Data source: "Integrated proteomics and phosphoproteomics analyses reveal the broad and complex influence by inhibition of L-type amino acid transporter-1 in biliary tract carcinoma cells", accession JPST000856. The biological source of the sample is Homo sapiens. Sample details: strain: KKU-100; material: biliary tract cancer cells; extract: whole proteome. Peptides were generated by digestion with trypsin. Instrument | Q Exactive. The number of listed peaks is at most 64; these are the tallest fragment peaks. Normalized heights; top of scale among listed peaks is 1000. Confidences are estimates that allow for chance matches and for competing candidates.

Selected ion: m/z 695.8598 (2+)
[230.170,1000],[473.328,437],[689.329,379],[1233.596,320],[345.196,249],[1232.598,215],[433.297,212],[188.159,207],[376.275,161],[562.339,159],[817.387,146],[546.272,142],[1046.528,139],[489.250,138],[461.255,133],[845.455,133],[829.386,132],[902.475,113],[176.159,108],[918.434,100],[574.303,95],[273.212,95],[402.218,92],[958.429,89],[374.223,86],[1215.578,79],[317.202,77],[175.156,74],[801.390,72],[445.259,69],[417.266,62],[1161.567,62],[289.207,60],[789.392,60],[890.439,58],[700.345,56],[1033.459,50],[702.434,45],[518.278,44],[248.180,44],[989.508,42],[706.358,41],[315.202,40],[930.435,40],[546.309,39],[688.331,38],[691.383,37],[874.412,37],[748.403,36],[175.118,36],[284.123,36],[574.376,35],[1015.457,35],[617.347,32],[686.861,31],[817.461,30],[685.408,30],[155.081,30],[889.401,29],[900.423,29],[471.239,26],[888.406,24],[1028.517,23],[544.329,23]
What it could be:
1) (+229.16)-DGSGPGEEGK(+229.16) (0.90)
Modified residues: a TMT 6/10/11-plex tag on the N-terminus and a TMT 6/10/11-plex tag on K10 | Chemical formula: C52[13C]8H97N13[15N]2O22 | Calculated mass: 1389.7142 Da | Share of listed intensity explained: 52% | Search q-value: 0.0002 | From protein: Exocyst complex component 8 (EXOC8, Q8IYI6) | Position in protein: 149-158 | Organism: Homo sapiens | Order not shown by the fragments: none
Labelled peaks:
  376.275 y1
  433.297 y2
  562.339 y3
  691.383 y4
  748.403 y5
  845.455 y6
  902.475 y7
  989.508 y8
  1046.528 y9
  345.196 b1
  402.218 b2
  489.250 b3
  546.272 b4
  700.345 b6
  829.386 b7
  958.429 b8
  1015.457 b9
  544.329 y3-H2O
  1028.517 y9-H2O
  471.239 b3-H2O
  317.202 a1
  374.223 a2
  461.255 a3
  518.278 a4
  801.390 a7
  930.435 a8
  686.861 precursor-H2O²⁺
  284.123 internal-PGE
  230.170 tag ion
Probable co-eluting peptide: (+229.16)-SGAEDQTPK(+229.16), charge 2, m/z 695.88; its peaks: b3 445.259, y2 473.328, b4 574.303, y3 574.376, b5 689.329, y4 702.434, b6 817.387, y5 817.461, b7 918.434